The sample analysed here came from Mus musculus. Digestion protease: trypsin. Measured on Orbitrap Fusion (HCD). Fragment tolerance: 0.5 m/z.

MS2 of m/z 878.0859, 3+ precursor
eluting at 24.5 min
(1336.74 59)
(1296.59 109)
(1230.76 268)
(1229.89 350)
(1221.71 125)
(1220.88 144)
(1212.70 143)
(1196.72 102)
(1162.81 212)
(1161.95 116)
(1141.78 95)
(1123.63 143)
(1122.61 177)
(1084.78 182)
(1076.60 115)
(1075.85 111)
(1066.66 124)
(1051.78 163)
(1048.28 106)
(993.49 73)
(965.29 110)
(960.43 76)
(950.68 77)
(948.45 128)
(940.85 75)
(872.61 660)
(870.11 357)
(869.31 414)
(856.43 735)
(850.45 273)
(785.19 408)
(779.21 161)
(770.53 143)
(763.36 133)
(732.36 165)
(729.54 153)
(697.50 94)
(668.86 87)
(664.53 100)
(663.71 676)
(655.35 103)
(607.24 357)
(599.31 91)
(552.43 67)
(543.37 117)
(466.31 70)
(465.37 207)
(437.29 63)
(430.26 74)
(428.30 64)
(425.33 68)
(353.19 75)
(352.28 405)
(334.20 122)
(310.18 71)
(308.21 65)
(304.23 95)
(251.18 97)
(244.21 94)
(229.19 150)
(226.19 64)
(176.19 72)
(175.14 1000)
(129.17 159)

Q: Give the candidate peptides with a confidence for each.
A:
1) LTHLSSGKEIGNVGYQSEGHLDC[Dioxidation]R (confidence 90%)

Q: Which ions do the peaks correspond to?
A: {"y1": 175.14, "y2": 310.18, "b3-H2O": 334.20, "b3": 352.28, "b3 isotope": 353.19, "y3": 425.33, "a4": 437.29, "b4": 465.37, "b4 isotope": 466.31, "b5": 552.43, "b13++": 668.86, "b14++": 697.50, "y6": 732.36, "b15++": 779.21, "y8": 948.45, "b20++": 1048.28, "b10": 1066.66, "y9": 1076.60, "y20++": 1084.78, "b22++": 1161.95, "b23++": 1229.89, "y11": 1296.59, "b13": 1336.74}

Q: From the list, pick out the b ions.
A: b3, b4, b5, b10, b13, b14, b15, b20, b22 and b23.

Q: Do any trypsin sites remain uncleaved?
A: 1 (after K8).

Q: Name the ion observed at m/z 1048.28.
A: Assignment for m/z 1048.28: b20++, i.e. the first 20 residues (LTHLSSGKEIGNVGYQSEGH), charge 2+.